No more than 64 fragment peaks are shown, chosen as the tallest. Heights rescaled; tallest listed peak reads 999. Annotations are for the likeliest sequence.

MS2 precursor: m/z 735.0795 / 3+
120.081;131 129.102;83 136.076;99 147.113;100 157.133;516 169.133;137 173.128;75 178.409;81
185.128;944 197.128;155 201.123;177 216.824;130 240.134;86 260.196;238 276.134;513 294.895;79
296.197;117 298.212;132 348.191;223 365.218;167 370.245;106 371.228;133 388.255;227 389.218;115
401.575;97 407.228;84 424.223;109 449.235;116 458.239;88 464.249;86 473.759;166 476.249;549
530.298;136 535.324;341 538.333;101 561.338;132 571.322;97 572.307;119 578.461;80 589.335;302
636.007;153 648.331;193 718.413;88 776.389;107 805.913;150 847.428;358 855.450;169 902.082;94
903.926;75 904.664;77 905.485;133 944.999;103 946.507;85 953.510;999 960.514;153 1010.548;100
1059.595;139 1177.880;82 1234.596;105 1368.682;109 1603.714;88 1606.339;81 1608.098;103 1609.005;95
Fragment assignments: 147.113 y1 +K; 449.235 y5; 648.331 y7 +AQ; 776.389 y8 +Q; 847.428 y9 +A; 960.514 y10 +I; 530.298 y11^2+ +V; 1368.682 y14 +GHD; 805.913 y15^2+ +K[+114.0429]; 855.450 y16^2+ +V; 953.510 y18^2+ +PV; 636.007 y18^3+; 185.128 b2 +AI; 298.212 b3 +I; 129.102 y1-H2O; 944.999 y18-NH3^2+; 157.133 a2; 169.133 PV-CO internal; 197.128 PV internal; 296.197 PVV internal; 538.333 PVVK[+114.0429] internal
What it could be:
* AIIPVVK[+114.0429]GHDVIAQAQSGTGK (prob. 0.99)
Formula: C96H163N29O30; Calculated monoisotopic mass: 2202.2121 Da; Matched intensity: 45%; Backbone bonds with an ion: 12 of 20; Organism: Phaffia rhodozyma; Measured neutral mass: 2202.217 Da

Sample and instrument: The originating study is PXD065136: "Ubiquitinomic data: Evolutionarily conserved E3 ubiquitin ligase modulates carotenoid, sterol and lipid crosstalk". The material is from Phaffia rhodozyma. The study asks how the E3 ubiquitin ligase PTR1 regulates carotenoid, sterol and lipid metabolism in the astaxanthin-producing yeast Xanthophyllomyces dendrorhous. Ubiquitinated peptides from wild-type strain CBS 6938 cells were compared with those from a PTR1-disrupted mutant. Digestion: trypsin. MS2 spectra: HCD, acquired on Q Exactive HF-X.